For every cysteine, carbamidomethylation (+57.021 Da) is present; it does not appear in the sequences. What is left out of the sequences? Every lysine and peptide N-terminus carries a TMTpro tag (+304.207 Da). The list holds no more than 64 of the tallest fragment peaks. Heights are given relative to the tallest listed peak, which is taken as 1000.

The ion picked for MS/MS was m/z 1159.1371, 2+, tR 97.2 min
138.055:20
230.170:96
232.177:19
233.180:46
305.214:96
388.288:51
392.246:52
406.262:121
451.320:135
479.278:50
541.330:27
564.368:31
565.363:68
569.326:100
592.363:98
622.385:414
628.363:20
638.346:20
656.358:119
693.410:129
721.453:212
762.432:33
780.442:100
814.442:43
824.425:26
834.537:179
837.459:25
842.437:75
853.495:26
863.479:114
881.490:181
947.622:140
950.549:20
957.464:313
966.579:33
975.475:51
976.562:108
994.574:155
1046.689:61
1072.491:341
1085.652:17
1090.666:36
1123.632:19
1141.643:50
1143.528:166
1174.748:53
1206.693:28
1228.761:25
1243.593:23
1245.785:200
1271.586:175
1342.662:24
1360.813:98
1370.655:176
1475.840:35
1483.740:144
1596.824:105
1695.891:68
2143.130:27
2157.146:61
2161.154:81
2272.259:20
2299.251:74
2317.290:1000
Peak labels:
- y1, 451.32
- y2, 565.36
- y3, 622.39
- y4, 721.45
- y5, 834.54
- y6, 947.62
- y7, 1046.69
- y8, 1174.75
- y9, 1245.79
- y10, 1360.81
- y11, 1475.84
- b1, 406.26
- b2, 569.33
- b3, 656.36
- b4, 842.44
- b5, 957.46
- b6, 1072.49
- b7, 1143.53
- b8, 1271.59
- b9, 1370.66
- b10, 1483.74
- b11, 1596.82
- b12, 1695.89
- y9-NH3, 1228.76
- b3-H2O, 638.35
- b4-H2O, 824.43
- a2, 541.33
- a3, 628.36
- a4, 814.44
- a8, 1243.59
- a9, 1342.66
- cleaved tag, 305.21
Possible sequences:
1. TYSWDN(+0.98)AQVLLVGNK | moderate
2. TYSWDN(+0.98)AQVILVGNK | very low

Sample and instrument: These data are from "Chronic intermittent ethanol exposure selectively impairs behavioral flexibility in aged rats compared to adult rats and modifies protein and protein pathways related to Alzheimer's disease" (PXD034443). The sample was taken from Rattus norvegicus. Cleaved with trypsin. The measurements were made on Q Exactive HF.